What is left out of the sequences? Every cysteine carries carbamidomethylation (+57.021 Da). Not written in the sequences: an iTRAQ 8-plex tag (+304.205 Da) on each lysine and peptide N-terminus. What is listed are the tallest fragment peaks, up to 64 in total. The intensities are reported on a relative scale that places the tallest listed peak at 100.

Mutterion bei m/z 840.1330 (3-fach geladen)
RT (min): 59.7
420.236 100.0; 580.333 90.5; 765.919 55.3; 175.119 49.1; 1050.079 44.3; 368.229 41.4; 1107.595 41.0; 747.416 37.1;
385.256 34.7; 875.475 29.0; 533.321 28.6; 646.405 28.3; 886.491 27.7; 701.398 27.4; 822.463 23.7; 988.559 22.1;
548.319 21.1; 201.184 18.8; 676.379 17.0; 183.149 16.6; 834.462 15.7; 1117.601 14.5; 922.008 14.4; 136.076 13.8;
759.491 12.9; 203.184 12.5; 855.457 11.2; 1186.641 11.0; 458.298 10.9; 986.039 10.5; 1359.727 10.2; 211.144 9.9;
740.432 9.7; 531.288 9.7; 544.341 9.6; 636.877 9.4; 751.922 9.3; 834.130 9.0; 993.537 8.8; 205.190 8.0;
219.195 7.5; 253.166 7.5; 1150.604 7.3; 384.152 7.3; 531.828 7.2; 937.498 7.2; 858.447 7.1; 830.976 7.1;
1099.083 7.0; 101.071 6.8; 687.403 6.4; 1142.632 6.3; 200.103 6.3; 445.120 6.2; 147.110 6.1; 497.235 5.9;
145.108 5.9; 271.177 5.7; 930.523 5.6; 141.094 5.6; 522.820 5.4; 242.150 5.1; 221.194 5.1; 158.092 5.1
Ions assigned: 175.119 (y1) | 385.256 (y3) | 548.319 (y4) | 676.379 (y5) | 747.416 (y6) | 875.475 (y7) | 988.559 (y8) | 1117.601 (y9) | 1359.727 (y11) | 993.537 (y16^2) | 1050.079 (y17^2) | 420.236 (b1) | 533.321 (b2) | 646.405 (b3) | 759.491 (b4) | 458.298 (b5^2) | 522.820 (b6^2) | 580.333 (b7^2) | 636.877 (b8^2) | 701.398 (b9^2) | 765.919 (b10^2) | 822.463 (b11^2) | 886.491 (b12^2) | 922.008 (b13^2) | 986.039 (b14^2) | 158.092 (y1-NH3) | 271.177 (y2-NH3) | 368.229 (y3-NH3) | 531.288 (y4-NH3) | 858.447 (y7-NH3) | 1142.632 (b7-NH3) | 834.130 (precursor-H2O^3) | 834.462 (precursor-NH3^3) | 183.149 (PI-CO internal) | 200.103 (QA internal) | 211.144 (PI internal) | 242.150 (LQ internal) | 101.071 (immonium Q) | 136.076 (immonium Y)
ID: DIILREDLEELQAQYPIR
Estimated confidence: 99%
Matched intensity: 79%; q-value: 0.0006; Protein: NADH-cytochrome b5 reductase 1 (Cyb5r1, Q5EB81); Protein positions: 219-236

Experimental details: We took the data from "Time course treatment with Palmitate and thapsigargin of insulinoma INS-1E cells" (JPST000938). Species: Rattus rattus. enzyme=trypsin. Instrument = LTQ Orbitrap Velos; fragmentation = HCD.